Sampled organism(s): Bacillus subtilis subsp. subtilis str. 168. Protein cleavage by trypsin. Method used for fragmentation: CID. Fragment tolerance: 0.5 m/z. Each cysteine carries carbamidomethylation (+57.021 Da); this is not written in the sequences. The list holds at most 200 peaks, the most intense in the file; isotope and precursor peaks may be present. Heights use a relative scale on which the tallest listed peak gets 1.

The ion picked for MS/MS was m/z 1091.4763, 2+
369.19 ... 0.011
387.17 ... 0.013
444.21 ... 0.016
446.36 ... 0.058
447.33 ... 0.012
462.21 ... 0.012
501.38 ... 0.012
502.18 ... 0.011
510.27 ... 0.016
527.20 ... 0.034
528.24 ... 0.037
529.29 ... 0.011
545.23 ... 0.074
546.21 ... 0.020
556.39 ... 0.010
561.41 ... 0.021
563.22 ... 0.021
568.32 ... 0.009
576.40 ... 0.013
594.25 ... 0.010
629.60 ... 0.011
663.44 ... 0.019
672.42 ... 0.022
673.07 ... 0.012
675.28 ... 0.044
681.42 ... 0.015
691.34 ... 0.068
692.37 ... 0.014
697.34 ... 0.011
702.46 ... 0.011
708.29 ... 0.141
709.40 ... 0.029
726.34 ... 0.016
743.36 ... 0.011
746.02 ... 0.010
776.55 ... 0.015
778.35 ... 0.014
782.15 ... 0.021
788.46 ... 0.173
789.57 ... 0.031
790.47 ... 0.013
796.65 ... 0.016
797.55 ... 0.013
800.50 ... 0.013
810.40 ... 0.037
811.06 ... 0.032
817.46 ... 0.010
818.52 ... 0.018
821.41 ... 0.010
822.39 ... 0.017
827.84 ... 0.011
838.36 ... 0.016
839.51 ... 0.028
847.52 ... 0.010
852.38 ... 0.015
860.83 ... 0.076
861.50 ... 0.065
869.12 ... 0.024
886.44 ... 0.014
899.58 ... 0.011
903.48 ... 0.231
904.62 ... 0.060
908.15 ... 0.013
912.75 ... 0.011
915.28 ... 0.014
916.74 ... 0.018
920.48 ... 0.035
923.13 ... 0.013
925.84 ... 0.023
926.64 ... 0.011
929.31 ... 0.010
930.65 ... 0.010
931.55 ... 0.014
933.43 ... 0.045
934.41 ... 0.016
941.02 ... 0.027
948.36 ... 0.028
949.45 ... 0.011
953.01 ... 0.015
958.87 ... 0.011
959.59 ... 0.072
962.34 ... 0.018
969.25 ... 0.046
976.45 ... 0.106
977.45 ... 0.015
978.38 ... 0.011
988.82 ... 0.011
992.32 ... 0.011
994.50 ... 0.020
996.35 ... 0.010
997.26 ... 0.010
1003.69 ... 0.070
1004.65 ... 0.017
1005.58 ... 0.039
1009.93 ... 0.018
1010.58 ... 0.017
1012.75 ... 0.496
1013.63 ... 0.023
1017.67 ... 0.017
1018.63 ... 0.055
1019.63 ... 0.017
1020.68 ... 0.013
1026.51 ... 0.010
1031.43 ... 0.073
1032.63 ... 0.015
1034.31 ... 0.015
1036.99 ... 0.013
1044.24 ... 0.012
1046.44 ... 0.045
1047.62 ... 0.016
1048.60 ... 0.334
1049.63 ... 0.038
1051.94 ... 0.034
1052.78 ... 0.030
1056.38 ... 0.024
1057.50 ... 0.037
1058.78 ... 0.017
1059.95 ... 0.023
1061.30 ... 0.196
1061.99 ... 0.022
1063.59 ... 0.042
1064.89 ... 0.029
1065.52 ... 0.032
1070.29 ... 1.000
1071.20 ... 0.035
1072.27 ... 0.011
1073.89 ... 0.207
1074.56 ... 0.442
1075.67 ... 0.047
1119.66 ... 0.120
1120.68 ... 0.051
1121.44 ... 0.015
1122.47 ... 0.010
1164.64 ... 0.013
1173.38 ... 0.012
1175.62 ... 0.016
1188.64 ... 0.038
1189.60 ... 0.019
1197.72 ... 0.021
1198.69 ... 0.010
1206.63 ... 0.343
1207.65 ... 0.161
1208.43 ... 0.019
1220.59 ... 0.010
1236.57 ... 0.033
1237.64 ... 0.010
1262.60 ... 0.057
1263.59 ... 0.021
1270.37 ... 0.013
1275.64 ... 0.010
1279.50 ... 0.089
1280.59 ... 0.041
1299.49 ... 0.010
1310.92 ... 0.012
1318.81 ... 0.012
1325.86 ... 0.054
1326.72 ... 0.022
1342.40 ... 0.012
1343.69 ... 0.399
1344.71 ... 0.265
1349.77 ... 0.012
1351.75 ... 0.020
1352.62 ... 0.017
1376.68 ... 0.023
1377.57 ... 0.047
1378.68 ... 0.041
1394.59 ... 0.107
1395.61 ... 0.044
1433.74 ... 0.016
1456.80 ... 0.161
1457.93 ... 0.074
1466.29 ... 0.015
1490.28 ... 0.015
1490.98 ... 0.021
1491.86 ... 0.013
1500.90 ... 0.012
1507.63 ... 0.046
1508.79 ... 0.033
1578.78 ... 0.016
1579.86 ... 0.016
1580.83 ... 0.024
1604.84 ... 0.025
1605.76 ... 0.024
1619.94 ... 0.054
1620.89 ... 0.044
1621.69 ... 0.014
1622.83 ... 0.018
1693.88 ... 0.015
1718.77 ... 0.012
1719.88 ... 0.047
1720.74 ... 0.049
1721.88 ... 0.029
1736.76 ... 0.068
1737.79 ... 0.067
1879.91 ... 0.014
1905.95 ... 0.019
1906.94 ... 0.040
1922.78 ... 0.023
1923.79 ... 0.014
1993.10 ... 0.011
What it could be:
  (carb)-DSSETYLHSTDDLNDWIK (80%)
  anything else (20%)
Measured neutral mass: 2180.938 Da
Peak assignments: 446.36 y3 +WIK, 561.41 y4 +D, 675.28 y5 +N, 788.46 y6 +L, 903.48 y7 +D, 1018.63 y8 +D, 1119.66 y9 +T, 1206.63 y10 +S, 1343.69 y11 +H, 672.42 y11^2, 1456.80 y12 +L, 1619.94 y13 +Y, 810.40 y13^2, 1012.75 y17^2, 563.22 b5, 839.51 b7 +YL, 976.45 b8 +H, 1063.59 b9 +S, 1279.50 b11 +TD, 1394.59 b12 +D, 1507.63 b13 +L, 1736.76 b15 +ND, 1922.78 b16 +W, 1188.64 y10-H2O, 545.23 b5-H2O, 708.29 b6-H2O, 1376.68 b12-H2O, 948.36 a8, 447.33 y3 iso1, 546.21 b5-H2O iso1, 709.40 b6-H2O iso1, 789.57 y6 iso1, 904.62 y7 iso1, 977.45 b8 iso1, 1019.63 y8 iso1, 1120.68 y9 iso1, 1207.65 y10 iso1, 1280.59 b11 iso1, 1344.71 y11 iso1, 1395.61 b12 iso1, 1457.93 y12 iso1, 1508.79 b13 iso1, 1620.89 y13 iso1, 1737.79 b15 iso1, 1923.79 b16 iso1